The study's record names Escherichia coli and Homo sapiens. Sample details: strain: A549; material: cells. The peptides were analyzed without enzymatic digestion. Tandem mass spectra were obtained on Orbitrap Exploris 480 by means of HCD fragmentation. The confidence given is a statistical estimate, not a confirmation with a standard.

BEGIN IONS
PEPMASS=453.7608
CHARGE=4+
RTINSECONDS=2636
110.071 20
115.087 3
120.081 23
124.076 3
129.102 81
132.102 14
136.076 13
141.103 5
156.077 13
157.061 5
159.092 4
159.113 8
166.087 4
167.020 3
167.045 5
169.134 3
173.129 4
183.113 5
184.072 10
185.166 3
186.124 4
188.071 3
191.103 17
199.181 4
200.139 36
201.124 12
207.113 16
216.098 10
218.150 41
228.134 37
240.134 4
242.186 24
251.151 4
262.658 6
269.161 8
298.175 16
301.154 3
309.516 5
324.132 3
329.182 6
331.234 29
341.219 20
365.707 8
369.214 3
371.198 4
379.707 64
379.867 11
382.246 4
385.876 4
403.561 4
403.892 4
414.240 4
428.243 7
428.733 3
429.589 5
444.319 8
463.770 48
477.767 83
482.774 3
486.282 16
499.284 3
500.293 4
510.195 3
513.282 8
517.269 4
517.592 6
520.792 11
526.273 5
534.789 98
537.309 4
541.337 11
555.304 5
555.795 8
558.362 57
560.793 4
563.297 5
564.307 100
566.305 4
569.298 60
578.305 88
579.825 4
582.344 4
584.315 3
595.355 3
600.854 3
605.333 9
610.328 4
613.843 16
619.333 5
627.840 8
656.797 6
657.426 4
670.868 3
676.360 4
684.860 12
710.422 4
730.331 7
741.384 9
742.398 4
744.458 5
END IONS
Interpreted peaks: 218.150 (y2), 331.234 (y3), 444.319 (y4), 558.362 (y5), 657.426 (y6), 744.458 (y7), 298.175 (b5++), 379.707 (b6++), 477.767 (b8++), 534.789 (b9++), 578.305 (b10++), 385.876 (b10+++), 627.840 (b11++), 684.860 (b12++), 200.139 (y2-H2O), 201.124 (y2-NH3), 541.337 (y5-NH3), 741.384 (b6-NH3), 526.273 (b9-NH3++), 569.298 (b10-H2O++), 228.134 (internal NI), 242.186 (internal LK), 341.219 (internal NIL), 136.076 (Y immonium)
Proposed peptide: RGQPRYPVNSVNILKA
How sure: 99%
Could also be: none in contention
Modified residues: none
Molecular formula: C80H134N26O22
Monoisotopic mass: 1811.0166 Da
Precursor mass error: -1.4 ppm
Explained intensity: 52%
Backbone bonds with an ion: 9 of 15
Protein match: T-complex protein 1 subunit alpha (TCP1, P17987)
Residues: 185-200
Precursor neutral mass: 1811.014 Da
Order taken from the database: R1-R5, P7-V8, K15-A16